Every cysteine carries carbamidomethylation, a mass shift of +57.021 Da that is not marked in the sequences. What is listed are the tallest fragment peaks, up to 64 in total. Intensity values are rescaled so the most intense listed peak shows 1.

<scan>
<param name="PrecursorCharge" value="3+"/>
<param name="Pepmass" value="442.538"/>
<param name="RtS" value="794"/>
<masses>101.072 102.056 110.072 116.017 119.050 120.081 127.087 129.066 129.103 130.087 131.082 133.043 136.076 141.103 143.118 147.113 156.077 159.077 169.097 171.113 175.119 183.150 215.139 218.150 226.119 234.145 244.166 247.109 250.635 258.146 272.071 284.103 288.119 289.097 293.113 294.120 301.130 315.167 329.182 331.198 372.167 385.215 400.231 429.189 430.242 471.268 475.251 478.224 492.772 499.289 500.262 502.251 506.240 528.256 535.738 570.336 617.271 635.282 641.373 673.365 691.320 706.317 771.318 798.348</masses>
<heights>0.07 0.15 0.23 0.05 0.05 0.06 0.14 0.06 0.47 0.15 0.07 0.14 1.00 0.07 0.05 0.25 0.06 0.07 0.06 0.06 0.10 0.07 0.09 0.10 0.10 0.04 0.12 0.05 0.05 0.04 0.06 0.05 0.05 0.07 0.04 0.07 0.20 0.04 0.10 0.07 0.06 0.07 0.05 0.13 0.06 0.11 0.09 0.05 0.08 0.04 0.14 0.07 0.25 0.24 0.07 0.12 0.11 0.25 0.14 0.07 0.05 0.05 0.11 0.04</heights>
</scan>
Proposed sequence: YHAGVYECQAK - 99%
Modified residues: only the fixed ones | Monoisotopic mass: 1324.5870 Da | Bond coverage: 8 of 10
Peak assignments: [(147.113, "y1"), (218.150, "y2"), (506.240, "y4"), (635.282, "y5"), (798.348, "y6"), (301.130, "b2"), (372.167, "b3"), (429.189, "b4"), (528.256, "b5"), (691.320, "b6"), (129.103, "y1-H2O"), (130.087, "y1-NH3"), (329.182, "y3-NH3"), (617.271, "y5-H2O"), (500.262, "a5"), (129.066, "internal AG"), (289.097, "internal CQ"), (293.113, "internal YE"), (101.072, "Q immonium"), (102.056, "E immonium"), (110.072, "H immonium"), (133.043, "C(cam) immonium"), (136.076, "Y immonium")]

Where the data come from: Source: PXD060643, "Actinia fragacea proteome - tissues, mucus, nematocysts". This sample is of Actinia fragacea origin. The sample: extract: SDT buffer protein extract, trypsin digest. Proteolysis was carried out with trypsin. Fragmentation: HCD; instrument: Q Exactive HF.